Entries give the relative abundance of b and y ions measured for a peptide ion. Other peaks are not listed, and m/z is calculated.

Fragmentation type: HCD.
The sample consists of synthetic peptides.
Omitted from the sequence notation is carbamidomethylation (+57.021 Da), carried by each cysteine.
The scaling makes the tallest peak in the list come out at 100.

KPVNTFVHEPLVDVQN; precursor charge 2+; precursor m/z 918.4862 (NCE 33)
133.061 6 y1
226.155 7 b2
261.119 23 y2
325.223 6 b3
360.188 4 y3
462.259 7 b8^2
526.780 22 b9^2
575.299 29 y10^2
575.306 29 b10^2
631.848 31 b11^2
681.382 13 b12^2
687.382 8 b6
738.896 100 b13^2
784.420 9 y7
786.451 21 b7
788.430 16 b14^2
852.459 11 b15^2
923.510 21 b8
1050.521 5 y9
1052.552 56 b9
1262.689 10 b11
1361.758 6 b12
1476.785 10 b13
1575.853 6 b14

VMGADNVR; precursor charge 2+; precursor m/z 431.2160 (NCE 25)
175.119 1 y1
231.116 12 b2
274.187 1 y2
288.138 2 b3
359.175 1 b4
381.682 9 y7^2
388.230 3 y3
503.257 4 y4
574.294 4 y5
631.316 100 y6
762.356 21 y7

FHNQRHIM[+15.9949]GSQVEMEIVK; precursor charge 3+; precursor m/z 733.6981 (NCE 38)
147.113 100 y1
246.181 57 y2
285.135 94 b2
399.178 33 b3
410.702 7 b6^2
467.244 12 b7^2
676.817 52 b11^2
683.337 11 b5
726.352 46 b12^2
758.879 32 y13^2
790.873 90 b13^2
820.396 15 b6
856.393 12 b14^2
920.914 24 b15^2
933.480 51 b7

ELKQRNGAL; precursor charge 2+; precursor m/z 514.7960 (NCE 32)
132.102 18 y1
203.139 6 y2
243.134 9 b2
371.229 3 b3
385.219 19 b6^2
393.733 75 y7^2
413.730 2 b7^2
449.249 28 b8^2
450.275 27 y8^2
499.287 3 b4
530.305 35 y5
658.363 100 y6
769.432 10 b6
786.458 87 y7
897.490 9 b8